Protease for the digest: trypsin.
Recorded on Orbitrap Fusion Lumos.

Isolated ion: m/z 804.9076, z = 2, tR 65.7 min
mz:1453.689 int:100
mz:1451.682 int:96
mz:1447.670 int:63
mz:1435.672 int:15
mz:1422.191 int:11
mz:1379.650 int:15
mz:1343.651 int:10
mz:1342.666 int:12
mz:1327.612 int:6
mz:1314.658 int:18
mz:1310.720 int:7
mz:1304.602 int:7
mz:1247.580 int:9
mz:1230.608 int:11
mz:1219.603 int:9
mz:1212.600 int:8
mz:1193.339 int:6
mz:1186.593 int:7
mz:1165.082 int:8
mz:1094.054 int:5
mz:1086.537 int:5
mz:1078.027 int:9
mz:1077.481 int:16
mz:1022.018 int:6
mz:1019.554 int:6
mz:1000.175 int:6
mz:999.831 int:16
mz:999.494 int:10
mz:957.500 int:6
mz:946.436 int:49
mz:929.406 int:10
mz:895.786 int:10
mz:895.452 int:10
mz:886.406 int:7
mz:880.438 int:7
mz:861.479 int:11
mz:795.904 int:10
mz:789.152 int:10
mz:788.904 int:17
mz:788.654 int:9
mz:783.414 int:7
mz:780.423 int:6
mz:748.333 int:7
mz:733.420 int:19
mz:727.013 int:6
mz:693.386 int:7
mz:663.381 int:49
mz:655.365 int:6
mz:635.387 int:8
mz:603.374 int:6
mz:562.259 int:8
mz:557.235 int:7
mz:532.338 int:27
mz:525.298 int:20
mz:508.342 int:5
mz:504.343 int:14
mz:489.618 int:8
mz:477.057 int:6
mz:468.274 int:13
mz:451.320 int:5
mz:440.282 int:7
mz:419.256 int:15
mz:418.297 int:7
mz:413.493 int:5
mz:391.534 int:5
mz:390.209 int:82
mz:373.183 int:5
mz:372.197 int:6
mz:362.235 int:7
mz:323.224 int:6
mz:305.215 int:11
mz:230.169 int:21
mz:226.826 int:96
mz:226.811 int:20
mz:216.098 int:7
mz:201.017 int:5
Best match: (+304.21)-GGLMPTWGDSQR, 0.99
Modified residues: a TMTpro tag on the N-terminus
Chemical formula: C63[13C]7H110N18[15N]2O21S
Monoisotopic mass: 1607.8051 Da
Precursor error: -2.7 ppm
Matched intensity: 30%
Residues the ladder does not order: P5-T6, G8-D9, S10-R12
Matched peaks: 390.209 is y3, 562.259 is y5, 748.333 is y6, 946.436 is y8, 1077.481 is y9, 1247.580 is y11, 362.235 is b1, 419.256 is b2, 532.338 is b3, 663.381 is b4, 861.479 is b6, 1219.603 is b9, 372.197 is y3-H2O, 373.183 is y3-NH3, 929.406 is y8-NH3, 504.343 is a3, 635.387 is a4, 795.904 is precursor-H2O++, 557.235 is internal PTWGD, 305.215 is tag ion